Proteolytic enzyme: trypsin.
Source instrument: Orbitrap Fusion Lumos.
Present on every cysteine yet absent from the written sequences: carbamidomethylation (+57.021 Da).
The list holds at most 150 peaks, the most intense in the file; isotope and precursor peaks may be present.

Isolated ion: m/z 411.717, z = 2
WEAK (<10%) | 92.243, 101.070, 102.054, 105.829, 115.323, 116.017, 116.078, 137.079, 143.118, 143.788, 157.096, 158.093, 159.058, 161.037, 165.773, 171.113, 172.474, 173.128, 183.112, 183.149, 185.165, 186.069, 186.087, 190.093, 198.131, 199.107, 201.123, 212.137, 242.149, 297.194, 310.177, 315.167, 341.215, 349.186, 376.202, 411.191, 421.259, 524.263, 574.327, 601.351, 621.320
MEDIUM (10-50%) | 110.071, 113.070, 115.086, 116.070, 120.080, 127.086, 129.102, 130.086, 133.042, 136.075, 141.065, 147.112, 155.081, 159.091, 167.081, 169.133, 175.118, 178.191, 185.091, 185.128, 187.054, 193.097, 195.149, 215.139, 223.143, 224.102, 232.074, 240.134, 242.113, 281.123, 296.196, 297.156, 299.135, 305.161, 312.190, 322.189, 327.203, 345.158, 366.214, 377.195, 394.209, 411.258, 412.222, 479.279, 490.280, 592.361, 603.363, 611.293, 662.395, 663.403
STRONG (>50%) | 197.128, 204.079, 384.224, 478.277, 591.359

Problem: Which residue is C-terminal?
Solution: R, arginine.

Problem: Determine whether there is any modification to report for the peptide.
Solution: Modifications to report: none.

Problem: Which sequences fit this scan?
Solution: CALGVFR
Estimated confidence: almost certain

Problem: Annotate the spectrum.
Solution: 120.080 is imm(F) | 133.042 is a1 | 158.093 is y1-NH3 | 175.118 is y1 | 204.079 is a2 | 232.074 is b2 | 242.149 is internal ALG | 305.161 is y2-NH3 | 322.189 is y2 | 341.215 is internal ALGV | 345.158 is b3 | 478.277 is y4 | 479.279 is y4 M+1 | 574.327 is y5-NH3 | 591.359 is y5 | 592.361 is y5 M+1 | 662.395 is y6 | 663.403 is y6 M+1

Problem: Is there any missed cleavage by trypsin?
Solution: No, none.

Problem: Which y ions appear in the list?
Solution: y1, y2, y4, y5 and y6.

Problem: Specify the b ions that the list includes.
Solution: b2 and b3.

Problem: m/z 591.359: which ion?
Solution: m/z: 591.359 | Ion: y5 | Description: the last 5 residues (LGVFR), charge 1+